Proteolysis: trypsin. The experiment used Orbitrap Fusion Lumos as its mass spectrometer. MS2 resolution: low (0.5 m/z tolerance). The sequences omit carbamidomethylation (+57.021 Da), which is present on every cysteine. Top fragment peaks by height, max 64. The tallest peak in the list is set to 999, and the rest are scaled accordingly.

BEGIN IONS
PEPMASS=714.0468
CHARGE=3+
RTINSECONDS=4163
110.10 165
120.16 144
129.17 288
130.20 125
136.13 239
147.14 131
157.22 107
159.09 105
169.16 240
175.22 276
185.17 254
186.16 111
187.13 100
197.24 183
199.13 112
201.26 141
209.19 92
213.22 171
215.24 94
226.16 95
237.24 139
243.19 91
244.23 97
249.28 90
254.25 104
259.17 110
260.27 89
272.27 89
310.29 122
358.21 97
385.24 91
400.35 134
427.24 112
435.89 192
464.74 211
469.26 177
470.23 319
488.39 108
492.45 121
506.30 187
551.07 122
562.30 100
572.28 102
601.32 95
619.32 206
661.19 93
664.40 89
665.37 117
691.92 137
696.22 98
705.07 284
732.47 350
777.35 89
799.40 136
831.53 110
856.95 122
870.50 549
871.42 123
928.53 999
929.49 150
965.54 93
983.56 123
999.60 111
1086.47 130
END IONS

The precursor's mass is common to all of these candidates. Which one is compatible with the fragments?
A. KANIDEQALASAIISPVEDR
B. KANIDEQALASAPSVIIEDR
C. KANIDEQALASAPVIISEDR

C, i.e. KANIDEQALASAPVIISEDR. b and y ions with a match: 15 for A, 15 for B and 20 for C.

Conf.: secure, 98%
Peak annotations:
* 928.53 = y8
* 870.50 = b8
* 732.47 = y6
* 705.07 = b14++
* 175.22 = y1
* 619.32 = y5
* 435.89 = b8++
* 506.30 = y4
* 929.49 = y8 M+1
* 799.40 = b7
* 400.35 = b7++
* 871.42 = b8 M+1
* 983.56 = b9 or b19++
* 492.45 = b9++
* 427.24 = b4
* 999.60 = y9
* 831.53 = y7
* 601.32 = y5-H2O
* 965.54 = b9-H2O